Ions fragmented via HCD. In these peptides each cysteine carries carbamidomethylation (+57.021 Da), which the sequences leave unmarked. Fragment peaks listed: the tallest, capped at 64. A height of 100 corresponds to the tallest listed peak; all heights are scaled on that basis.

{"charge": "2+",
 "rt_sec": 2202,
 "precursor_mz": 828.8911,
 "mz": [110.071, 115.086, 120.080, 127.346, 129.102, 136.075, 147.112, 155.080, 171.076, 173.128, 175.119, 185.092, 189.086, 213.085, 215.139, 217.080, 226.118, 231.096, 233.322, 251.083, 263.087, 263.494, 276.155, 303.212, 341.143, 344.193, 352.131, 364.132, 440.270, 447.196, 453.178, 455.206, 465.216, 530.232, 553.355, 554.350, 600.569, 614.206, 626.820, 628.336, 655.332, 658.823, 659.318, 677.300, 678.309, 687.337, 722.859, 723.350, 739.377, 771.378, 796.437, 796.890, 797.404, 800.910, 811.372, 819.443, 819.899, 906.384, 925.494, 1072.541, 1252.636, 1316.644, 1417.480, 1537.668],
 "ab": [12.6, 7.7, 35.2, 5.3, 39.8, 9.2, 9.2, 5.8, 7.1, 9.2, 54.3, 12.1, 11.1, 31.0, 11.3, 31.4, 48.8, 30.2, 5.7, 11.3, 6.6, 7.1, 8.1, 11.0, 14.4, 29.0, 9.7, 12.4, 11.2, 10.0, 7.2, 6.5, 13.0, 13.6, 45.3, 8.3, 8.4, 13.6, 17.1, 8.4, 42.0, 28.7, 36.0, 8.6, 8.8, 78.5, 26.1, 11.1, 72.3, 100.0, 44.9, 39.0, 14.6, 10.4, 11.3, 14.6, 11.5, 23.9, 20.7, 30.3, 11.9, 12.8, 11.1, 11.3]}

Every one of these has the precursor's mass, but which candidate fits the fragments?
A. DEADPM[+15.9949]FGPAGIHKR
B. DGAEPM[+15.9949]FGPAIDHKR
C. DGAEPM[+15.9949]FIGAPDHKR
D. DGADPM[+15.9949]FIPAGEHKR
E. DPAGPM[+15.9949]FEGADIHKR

The answer is E.

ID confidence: 99%
Assignments: 110.071 = imm(H), 120.080 = imm(F), 155.080 = internal-GP, 175.119 = y1, 185.092 = a2, 213.085 = b2, 226.118 = internal-PAG, 303.212 = y2, 341.143 = b4, 440.270 = y3, 553.355 = y4, 626.820 = y11-CH4SO^2+, 655.332 = y12-CH4SO^2+, 658.823 = y11^2+, 687.337 = y12^2+, 722.859 = y13^2+, 739.377 = y14-CH4SO^2+, 771.378 = y14^2+, 796.437 = y7, 796.890 = precursor-CH4SO^2+, 819.899 = precursor-H2O^2+, 925.494 = y8, 1072.541 = y9, 1252.636 = y11-CH4SO, 1316.644 = y11